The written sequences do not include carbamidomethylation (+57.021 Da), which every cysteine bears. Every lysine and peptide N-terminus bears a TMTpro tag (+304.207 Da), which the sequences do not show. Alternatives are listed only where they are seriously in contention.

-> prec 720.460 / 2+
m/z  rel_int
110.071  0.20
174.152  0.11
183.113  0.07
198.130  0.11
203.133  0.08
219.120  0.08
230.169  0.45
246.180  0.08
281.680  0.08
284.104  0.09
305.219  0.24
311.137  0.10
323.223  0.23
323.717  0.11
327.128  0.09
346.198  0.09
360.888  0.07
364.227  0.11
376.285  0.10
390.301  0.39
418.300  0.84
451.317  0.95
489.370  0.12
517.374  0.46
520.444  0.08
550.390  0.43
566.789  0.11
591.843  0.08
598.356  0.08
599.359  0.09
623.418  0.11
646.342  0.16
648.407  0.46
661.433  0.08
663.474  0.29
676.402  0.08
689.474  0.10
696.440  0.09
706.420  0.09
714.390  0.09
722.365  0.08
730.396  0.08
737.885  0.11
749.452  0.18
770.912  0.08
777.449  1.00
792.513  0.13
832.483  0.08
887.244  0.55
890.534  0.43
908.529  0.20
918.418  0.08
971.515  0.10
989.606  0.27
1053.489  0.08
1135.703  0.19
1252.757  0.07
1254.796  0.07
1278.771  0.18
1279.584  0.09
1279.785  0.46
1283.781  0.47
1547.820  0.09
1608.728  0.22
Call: LVMELVK
Est. probability: 0.99
PTMs: only the fixed ones; Formula: C54[13C]14H120N10[15N]4O16S; Calculated monoisotopic mass: 1438.9079 Da; Share of listed intensity explained: 46%; Backbone bonds with an ion: 6 of 6; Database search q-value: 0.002
Peak assignments: a1 = 390.301; b1 = 418.300; y1 = 451.317; a2 = 489.370; b2 = 517.374; y2 = 550.390; b3 = 648.407; y3 = 663.474; a4 = 749.452; b4 = 777.449; y4 = 792.513; b5 = 890.534; b6 = 989.606

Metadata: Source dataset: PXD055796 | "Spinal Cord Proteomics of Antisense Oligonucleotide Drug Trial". The sample under study is from Homo sapiens. The sample: run type: fraction series; material: spinal cord tissue; extract: high-pH reversed-phase peptide fraction; fraction: 24. Protease for the digest: trypsin. Instrument used: Orbitrap Astral. Fragmentation used: HCD.